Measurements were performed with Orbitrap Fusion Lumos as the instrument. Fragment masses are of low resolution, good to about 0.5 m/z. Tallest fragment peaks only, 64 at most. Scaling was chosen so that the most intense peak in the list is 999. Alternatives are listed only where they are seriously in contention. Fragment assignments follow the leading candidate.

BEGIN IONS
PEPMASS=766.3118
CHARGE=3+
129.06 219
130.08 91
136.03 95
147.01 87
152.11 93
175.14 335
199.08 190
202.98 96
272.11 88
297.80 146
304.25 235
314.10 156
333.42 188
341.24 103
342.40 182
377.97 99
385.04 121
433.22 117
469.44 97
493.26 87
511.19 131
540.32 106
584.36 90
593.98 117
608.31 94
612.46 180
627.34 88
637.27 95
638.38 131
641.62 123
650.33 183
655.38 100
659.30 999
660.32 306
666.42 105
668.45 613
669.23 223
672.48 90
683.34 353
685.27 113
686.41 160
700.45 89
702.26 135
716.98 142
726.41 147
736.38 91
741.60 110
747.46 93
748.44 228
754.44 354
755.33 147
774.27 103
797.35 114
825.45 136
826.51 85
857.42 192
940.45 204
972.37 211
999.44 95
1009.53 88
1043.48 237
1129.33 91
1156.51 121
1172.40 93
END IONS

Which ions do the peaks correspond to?
175.14 -> y1, 304.25 -> y2, 433.22 -> y3, 659.30 -> y5, 774.27 -> y6, 511.19 -> b5, 612.46 -> b6, 683.34 -> b7, 342.40 -> b7++, 754.44 -> b8, 377.97 -> b8++, 825.45 -> b9, 940.45 -> b10, 1156.51 -> b12, 857.42 -> y7-H3PO4, 972.37 -> y8-H3PO4, 1043.48 -> y9-H3PO4, 493.26 -> b5-H2O, 736.38 -> b8-H2O, 1009.53 -> b11-H2O, 129.06 -> a1, 584.36 -> a6, 655.38 -> a7, 726.41 -> a8, 660.32 -> y5 iso1, 755.33 -> b8 iso1, 826.51 -> b9 iso1

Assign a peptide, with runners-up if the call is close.
RGPAETAAADSEADT[Phospho]DPEEER
Match probability: 99%
Also possible: none in contention